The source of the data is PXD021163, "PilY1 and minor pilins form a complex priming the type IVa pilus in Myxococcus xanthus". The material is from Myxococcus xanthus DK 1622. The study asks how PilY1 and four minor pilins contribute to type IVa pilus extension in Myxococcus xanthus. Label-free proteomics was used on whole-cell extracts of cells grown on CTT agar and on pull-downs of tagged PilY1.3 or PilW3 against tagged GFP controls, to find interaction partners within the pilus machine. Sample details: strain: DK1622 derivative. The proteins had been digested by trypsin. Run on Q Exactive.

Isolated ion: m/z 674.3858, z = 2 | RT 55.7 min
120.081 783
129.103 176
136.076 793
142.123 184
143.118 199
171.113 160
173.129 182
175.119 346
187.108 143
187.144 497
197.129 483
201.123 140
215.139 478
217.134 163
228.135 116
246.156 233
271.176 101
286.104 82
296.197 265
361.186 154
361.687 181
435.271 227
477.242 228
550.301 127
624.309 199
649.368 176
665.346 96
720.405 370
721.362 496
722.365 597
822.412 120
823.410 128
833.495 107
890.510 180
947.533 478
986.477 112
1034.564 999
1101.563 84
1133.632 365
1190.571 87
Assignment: LTVSGGLAVDFLR
Chance of being right: 0.99
Lower-ranked matches: none
Elemental formula: C61H102N16O18; Monoisotopic mass: 1346.7558 Da; Precursor mass error: +0.9 ppm; Bond coverage: 10 of 12; From protein: Uncharacterized protein (MXAN_1916, Q1DB13); Protein's organism: Myxococcus xanthus; Neutral mass: 1346.757 Da
Explained peaks:
m/z 120.08: imm. F
m/z 143.12: GL-CO internal
m/z 171.11: GL internal
m/z 173.13: TV-CO internal
m/z 175.12: y1
m/z 187.11: VS internal
m/z 187.14: a2
m/z 197.13: b2-H2O
m/z 201.12: TV internal
m/z 215.14: b2
m/z 228.14: GGL internal
m/z 271.18: y2-NH3
m/z 296.20: b3-H2O
m/z 435.27: y3
m/z 550.30: y4
m/z 649.37: y5
m/z 720.41: y6
m/z 833.50: y7
m/z 890.51: y8
m/z 947.53: y9
m/z 1034.56: y10
m/z 1133.63: y11
Probably co-isolated: ITDSLAAGVGFYTPFGASSR (3+, m/z 673.01): y5 477.24, y6 624.31, y7 721.36, y8 822.41